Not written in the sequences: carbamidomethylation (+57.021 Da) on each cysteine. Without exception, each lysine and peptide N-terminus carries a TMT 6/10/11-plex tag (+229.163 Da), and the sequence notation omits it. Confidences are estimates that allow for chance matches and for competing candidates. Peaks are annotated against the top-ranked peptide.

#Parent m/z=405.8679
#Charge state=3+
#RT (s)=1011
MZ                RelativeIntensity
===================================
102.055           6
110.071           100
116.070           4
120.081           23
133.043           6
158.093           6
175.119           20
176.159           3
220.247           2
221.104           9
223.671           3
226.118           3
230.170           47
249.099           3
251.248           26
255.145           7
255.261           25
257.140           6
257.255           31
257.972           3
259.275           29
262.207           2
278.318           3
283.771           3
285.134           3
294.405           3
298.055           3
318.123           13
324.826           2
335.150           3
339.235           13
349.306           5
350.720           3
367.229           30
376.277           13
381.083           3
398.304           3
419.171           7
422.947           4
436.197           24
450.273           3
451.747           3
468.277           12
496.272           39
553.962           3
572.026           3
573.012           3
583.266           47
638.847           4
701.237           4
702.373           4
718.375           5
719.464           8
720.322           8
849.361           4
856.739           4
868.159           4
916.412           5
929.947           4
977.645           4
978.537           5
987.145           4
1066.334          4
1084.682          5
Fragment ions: y1 +R at 175.119 | y2 +C at 335.150 | y3 +T at 436.197 | y4 +F at 583.266 | y5 +H at 720.322 | y6 +E at 849.361 | b1 +H at 367.229 | b2 +E at 496.272 | y1-NH3 at 158.093 | y2-NH3 at 318.123 | y3-NH3 at 419.171 | a1 at 339.235 | a2 at 468.277 | HF-CO internal at 257.140 | HF internal at 285.134 | imm(E) at 102.055 | imm(H) at 110.071 | imm(F) at 120.081 | imm(C(cam)) at 133.043 | tag ion at 230.170
First choice: HEHFTCR (prob. 99%)
PTMs: only the fixed ones; Chemical formula: C49[13C]4H79N16[15N]O14S; Calculated mass: 1214.5818 Da; Precursor error: +0.1 ppm; Matched intensity: 60%; Cleavages seen: 6 of 6; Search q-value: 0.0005; Organism: Mytilus galloprovincialis; Observed mass: 1214.582 Da

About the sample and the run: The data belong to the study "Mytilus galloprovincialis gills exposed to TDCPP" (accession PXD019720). The biological source of the sample is Mytilus galloprovincialis. Sample conditions: run type: fraction series; material: gills; mixed conditions: control, solvent control (acetone) and TDCPP 10 µg/L at 7 and 28 days; extract: high pH reversed-phase peptide fraction; fraction: fraction 6. Peptides were produced with trypsin as the protease. Instrument = LTQ Orbitrap Elite.